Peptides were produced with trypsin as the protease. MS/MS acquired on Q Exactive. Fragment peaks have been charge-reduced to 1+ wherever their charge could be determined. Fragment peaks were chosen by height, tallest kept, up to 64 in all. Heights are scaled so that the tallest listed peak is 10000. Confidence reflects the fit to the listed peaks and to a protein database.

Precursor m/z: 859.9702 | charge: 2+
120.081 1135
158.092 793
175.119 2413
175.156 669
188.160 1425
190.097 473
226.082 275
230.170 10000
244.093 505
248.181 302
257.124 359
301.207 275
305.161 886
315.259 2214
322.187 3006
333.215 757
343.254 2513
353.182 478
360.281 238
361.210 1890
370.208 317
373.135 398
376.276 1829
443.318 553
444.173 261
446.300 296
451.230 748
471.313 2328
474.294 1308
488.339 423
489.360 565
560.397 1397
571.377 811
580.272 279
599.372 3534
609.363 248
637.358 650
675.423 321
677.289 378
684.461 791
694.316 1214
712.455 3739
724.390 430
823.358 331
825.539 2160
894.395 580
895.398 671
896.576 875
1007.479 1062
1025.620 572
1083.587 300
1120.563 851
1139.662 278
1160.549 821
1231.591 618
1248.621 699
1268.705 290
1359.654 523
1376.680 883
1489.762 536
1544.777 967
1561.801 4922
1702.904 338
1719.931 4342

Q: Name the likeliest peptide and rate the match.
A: [TMT6plex]-LQQLIAENEEFR - firm

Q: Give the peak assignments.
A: 175.12 (y1 +R), 322.19 (y2 +F), 451.23 (y3 +E), 580.27 (y4 +E), 694.32 (y5 +N), 823.36 (y6 +E), 894.40 (y7 +A), 1007.48 (y8 +I), 1120.56 (y9 +L), 1248.62 (y10 +Q), 1376.68 (y11 +Q), 343.25 (b1 +[TMT6plex]-L), 471.31 (b2 +Q), 599.37 (b3 +Q), 712.46 (b4 +L), 825.54 (b5 +I), 896.58 (b6 +A), 1025.62 (b7 +E), 1139.66 (b8 +N), 1268.71 (b9 +E), 158.09 (y1-NH3), 305.16 (y2-NH3), 677.29 (y5-NH3), 1231.59 (y10-NH3), 1359.65 (y11-NH3), 315.26 (a1), 443.32 (a2), 571.38 (a3), 684.46 (a4), 226.08 (int. EN-H2O), 244.09 (int. EN), 257.12 (int. QQ), 370.21 (int. QQL), 373.14 (int. ENE), 444.17 (int. AENE), 120.08 (imm F), 230.17 (whole tag)

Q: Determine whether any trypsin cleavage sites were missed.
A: No missed sites.

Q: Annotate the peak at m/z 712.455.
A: That peak, m/z 712.455, is b4: the first 4 residues (LQQL), charge 1+.

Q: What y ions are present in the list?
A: y1, y2, y3, y4, y5, y6, y7, y8, y9, y10 and y11.